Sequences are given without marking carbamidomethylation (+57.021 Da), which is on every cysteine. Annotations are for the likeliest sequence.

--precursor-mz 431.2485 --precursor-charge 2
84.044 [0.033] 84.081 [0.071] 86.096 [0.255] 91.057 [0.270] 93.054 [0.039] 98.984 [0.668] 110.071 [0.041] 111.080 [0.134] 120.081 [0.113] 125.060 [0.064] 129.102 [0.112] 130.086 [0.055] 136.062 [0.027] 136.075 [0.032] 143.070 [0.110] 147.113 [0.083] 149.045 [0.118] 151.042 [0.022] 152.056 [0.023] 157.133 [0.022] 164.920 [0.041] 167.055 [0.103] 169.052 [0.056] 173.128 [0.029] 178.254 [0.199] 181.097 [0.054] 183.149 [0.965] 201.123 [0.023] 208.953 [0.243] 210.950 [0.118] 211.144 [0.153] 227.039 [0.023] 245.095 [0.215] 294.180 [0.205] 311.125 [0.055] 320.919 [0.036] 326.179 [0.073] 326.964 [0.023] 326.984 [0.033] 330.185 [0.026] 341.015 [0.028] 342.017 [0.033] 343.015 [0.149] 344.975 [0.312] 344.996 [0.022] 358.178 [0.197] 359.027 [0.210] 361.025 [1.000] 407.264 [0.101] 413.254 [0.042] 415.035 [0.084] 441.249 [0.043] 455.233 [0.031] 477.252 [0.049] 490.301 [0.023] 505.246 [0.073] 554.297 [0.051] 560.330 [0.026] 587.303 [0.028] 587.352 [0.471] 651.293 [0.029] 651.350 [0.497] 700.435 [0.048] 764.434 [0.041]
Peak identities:
147.113 → y1
294.180 → y2
407.264 → y3
554.297 → y4
651.350 → y5
326.179 → y5^2+
764.434 → y6
211.144 → b2
455.233 → b4
129.102 → y1-18
130.086 → y1-17
490.301 → y4-64
587.352 → y5-64
700.435 → y6-64
183.149 → a2
358.178 → LPM(ox) internal
505.246 → PM(ox)IF internal
84.081 → imm(K-17)
86.096 → imm(L/I)
120.081 → imm(F)
Likeliest peptide: PLPM(ox)IFK
P(correct): 0.98
Modifications: oxidation on M4 | Molecular formula: C42H68N8O9S | Calculated mass: 860.4830 Da | Error: -0.6 ppm | Backbone bonds with an ion: 6 of 6 | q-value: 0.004 | Protein match: Sarcoplasmic/endoplasmic reticulum calcium ATPase 1 (ATP2A1, O14983) | Location: 952-958 | Protein's organism: Homo sapiens | Observed mass: 860.482 Da | Termini: one end was not made by the enzyme

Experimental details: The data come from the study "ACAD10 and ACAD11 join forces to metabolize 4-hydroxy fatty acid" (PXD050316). Biological source: Homo sapiens. The sample: material: cell lysate affinity pull-down; extract: anti-HA pull-down. Peptides were produced with trypsin as the protease. Tandem mass spectra were obtained on Orbitrap Fusion Lumos by means of HCD fragmentation.